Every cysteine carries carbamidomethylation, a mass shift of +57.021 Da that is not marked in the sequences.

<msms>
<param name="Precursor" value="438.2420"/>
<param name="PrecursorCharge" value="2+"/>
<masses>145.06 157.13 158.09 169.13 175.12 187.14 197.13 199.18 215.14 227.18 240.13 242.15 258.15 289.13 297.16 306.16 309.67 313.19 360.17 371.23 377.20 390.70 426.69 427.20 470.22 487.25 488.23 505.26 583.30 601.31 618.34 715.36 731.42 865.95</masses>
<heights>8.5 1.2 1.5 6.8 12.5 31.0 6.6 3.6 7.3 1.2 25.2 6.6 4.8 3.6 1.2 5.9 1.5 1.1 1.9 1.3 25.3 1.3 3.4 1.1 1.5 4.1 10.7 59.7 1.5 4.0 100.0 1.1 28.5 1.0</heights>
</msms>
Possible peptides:
#1 [+43.0058]-TILQAMR [90%]
Modifications: carbamylation on the N-terminus; Elemental formula: C36H66N12O11S; Calculated monoisotopic mass: 874.4695 Da; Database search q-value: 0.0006; Precursor neutral mass: 874.469 Da; Residues whose order the peaks leave open: none
Peaks accounted for: 175.12: y1+, 306.16: y2+, 377.20: y3+, 505.26: y4+, 618.34: y5+, 309.67: y5++, 731.42: y6+, 145.06: b1+, 258.15: b2+, 371.23: b3+, 158.09: y1-NH3+, 289.13: y2-NH3+, 360.17: y3-NH3+, 487.25: y4-H2O+, 488.23: y4-NH3+, 601.31: y5-NH3+, 240.13: b2-H2O+, 199.18: internal-IL-CO, 227.18: internal-IL, 242.15: internal-LQ, 313.19: internal-LQA

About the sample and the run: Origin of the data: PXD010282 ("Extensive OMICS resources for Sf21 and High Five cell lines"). Species in the dataset: Spodoptera frugiperda and Trichoplusia ni. The proteins had been digested by trypsin. Fragments with a clear isotope pattern were recalculated as singly charged ions.